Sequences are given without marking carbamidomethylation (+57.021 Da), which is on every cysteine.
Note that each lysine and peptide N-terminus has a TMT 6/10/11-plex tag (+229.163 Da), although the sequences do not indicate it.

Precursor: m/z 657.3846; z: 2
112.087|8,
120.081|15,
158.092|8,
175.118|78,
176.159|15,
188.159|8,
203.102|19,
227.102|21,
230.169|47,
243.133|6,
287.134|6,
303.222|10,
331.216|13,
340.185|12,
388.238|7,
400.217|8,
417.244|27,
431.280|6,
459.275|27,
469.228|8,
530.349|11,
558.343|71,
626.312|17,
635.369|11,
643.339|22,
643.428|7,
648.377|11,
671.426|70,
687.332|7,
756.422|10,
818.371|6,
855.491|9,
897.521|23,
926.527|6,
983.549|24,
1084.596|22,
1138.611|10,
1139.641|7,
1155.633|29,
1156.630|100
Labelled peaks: R-NH3 immonium at 112.087, y1-NH3 at 158.092, y1 at 175.118, int. PE at 227.102, tag ion at 230.169, int. EL at 243.133, y2-NH3 at 287.134, a1 at 303.222, b1 at 331.216, int. IPE at 340.185, b2 at 388.238, y3-NH3 at 400.217, y3 at 417.244, a3 at 431.280, b3 at 459.275, int. PELE at 469.228, a4 at 530.349, b4 at 558.343, y5-NH3 at 626.312, y5 at 643.339, a5 at 643.428, p-H2O^2 at 648.377, b5 at 671.426, y6 at 756.422, y7 at 855.491, b7 at 897.521, y8 at 926.527, y9 at 983.549, b9 at 1139.641
Best hit: TGAVIPELER [secure]
Modified residues: only the fixed ones
Formula: C55[13C]4H101N14[15N]O18
Theoretical neutral mass: 1312.7554 Da
Precursor error: -0.5 ppm
Cleavages seen: 7 of 9
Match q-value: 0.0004
Organism: Nematostella vectensis
Measured neutral mass: 1312.755 Da
Order not shown by the fragments: P6-E7, L8-E9

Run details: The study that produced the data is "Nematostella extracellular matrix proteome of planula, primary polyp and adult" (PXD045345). organism=Nematostella vectensis. Sample details: material: decellularized mesoglea (extracellular matrix). Protease used: trypsin. Measurements were performed with Q Exactive as the instrument.